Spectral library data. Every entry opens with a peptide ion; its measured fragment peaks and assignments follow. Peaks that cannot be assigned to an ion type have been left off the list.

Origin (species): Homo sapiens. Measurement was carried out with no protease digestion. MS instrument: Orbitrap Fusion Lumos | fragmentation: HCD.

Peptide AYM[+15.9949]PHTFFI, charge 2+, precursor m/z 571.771
120.081; I=1.000 = immonium F
132.102; I=0.296 = y1
136.076; I=0.628 = immonium Y
207.113; I=0.702 = a2
235.108; I=0.208 = b2
279.170; I=0.277 = y2
318.145; I=0.060 = b3-CH4SO
336.167; I=0.076 = PHT internal
382.142; I=0.129 = b3
483.234; I=0.062 = PHTF internal
664.346; I=0.223 = y5
717.300; I=0.093 = b6
743.389; I=0.081 = y6-H2O
761.398; I=0.369 = y6
800.371; I=0.096 = b7-CH4SO
844.440; I=0.074 = y7-CH4SO
846.362; I=0.143 = b7-H2O
864.373; I=0.214 = b7
908.435; I=0.160 = y7
947.441; I=0.062 = b8-CH4SO
1011.438; I=0.175 = b8
Conf.: 99%

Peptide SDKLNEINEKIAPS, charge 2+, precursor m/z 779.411
141.102; I=0.038 = AP-CO internal
169.097; I=0.056 = AP internal
203.103; I=1.000 = y2
274.140; I=0.225 = y3
313.151; I=0.059 = b3-H2O
331.161; I=0.053 = b3
357.176; I=0.056 = LNE internal
372.188; I=0.039 = NEK internal
426.235; I=0.118 = b4-H2O
444.245; I=0.167 = b4
485.272; I=0.049 = KLNE internal
558.289; I=0.068 = b5
633.838; I=0.051 = b11-H2O++
642.843; I=0.071 = b11++
669.851; I=0.047 = b12-NH3++
678.364; I=0.146 = b12++
687.331; I=0.113 = b6
758.407; I=0.053 = y7
783.392; I=0.034 = b7-NH3
800.415; I=0.123 = b7
914.464; I=0.051 = b8
1000.530; I=0.038 = y9
1026.467; I=0.049 = b9-NH3
1043.500; I=0.125 = b9
1114.573; I=0.101 = y10
1171.596; I=0.146 = b10
1227.661; I=0.052 = y11
1266.670; I=0.121 = b11-H2O
1284.681; I=0.195 = b11
1327.729; I=0.037 = a12
1337.708; I=0.037 = b12-H2O
1338.696; I=0.081 = b12-NH3
1355.716; I=0.518 = b12
Conf.: 99%

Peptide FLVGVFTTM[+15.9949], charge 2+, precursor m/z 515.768
120.081; I=0.676 = immonium F
166.053; I=0.935 = y1
203.103; I=0.100 = y2-CH4SO
233.165; I=1.000 = a2
249.091; I=0.219 = y2-H2O
256.165; I=0.152 = VGV internal
261.160; I=0.583 = b2
267.101; I=0.933 = y2
304.165; I=0.212 = GVF internal
360.228; I=0.111 = b3
368.148; I=0.166 = y3
389.255; I=0.170 = a4
403.234; I=0.084 = VGVF internal
417.250; I=0.322 = b4
497.207; I=0.143 = y4-H2O
596.274; I=0.072 = y5-H2O
653.292; I=0.063 = y6-H2O
752.365; I=0.109 = y7-H2O
770.377; I=0.063 = y7
Conf.: 99%

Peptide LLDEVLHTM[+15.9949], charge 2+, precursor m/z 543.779
110.071; I=0.068 = immonium H
166.053; I=0.032 = y1
199.181; I=0.736 = a2
201.123; I=0.094 = LD-CO internal
227.175; I=0.228 = b2
229.118; I=0.044 = LD internal
239.114; I=0.028 = HT internal
245.077; I=0.047 = DE internal
251.150; I=0.029 = LH internal
267.100; I=0.060 = y2
342.202; I=0.117 = b3
344.145; I=0.047 = DEV internal
386.149; I=0.064 = y3-H2O
404.160; I=0.243 = y3
457.229; I=0.040 = LDEV internal
499.235; I=0.035 = y4-H2O
517.244; I=0.148 = y4
616.312; I=0.144 = y5
727.351; I=0.073 = y6-H2O
745.357; I=0.095 = y6
796.384; I=0.150 = y7-CH4SO
842.369; I=0.167 = y7-H2O
860.382; I=1.000 = y7
909.466; I=0.033 = y8-CH4SO
955.452; I=0.051 = y8-H2O
973.466; I=0.224 = y8
Conf.: 99%